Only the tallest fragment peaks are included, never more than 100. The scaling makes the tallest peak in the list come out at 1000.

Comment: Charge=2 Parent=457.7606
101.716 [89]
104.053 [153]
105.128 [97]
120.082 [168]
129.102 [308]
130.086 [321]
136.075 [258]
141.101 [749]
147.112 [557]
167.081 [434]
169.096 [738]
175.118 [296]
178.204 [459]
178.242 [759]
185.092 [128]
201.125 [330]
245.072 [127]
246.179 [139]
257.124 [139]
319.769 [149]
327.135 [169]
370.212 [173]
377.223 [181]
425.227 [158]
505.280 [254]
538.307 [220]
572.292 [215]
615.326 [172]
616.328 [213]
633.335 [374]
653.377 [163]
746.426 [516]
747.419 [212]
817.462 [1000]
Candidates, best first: {"PAIQQMVK": "99%"}
Precursor mass error: +1.2 ppm; Intensity explained: 54%; Cleavages seen: 7 of 7; Measured neutral mass: 913.507 Da; Specificity: one end was not made by the enzyme; Order not shown by the fragments: none
Fragment ions:
  104.053 imm. M
  129.102 y1-H2O
  130.086 y1-NH3
  141.101 a2
  147.112 y1
  169.096 b2
  246.179 y2
  257.124 int(QQ)
  377.223 y3
  505.280 y4
  538.307 b5
  633.335 y5
  746.426 y6
  817.462 y7

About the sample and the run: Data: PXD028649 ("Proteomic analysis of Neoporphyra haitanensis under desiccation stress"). The analysed material came from Pyropia haitanensis. The study asks how the intertidal red alga Neoporphyra haitanensis responds at the protein level to desiccation and rehydration cycling. Thalli were air-dried to set relative water contents and then rehydrated. These runs compare fully hydrated thalli with thalli dried to 5% relative water content, using label-free proteomics. Sample details: material: thalli; treatment: desiccation to 5% relative water content. Digestion protease: trypsin. For these measurements the instrument was Orbitrap Fusion Lumos and fragmentation was done by HCD.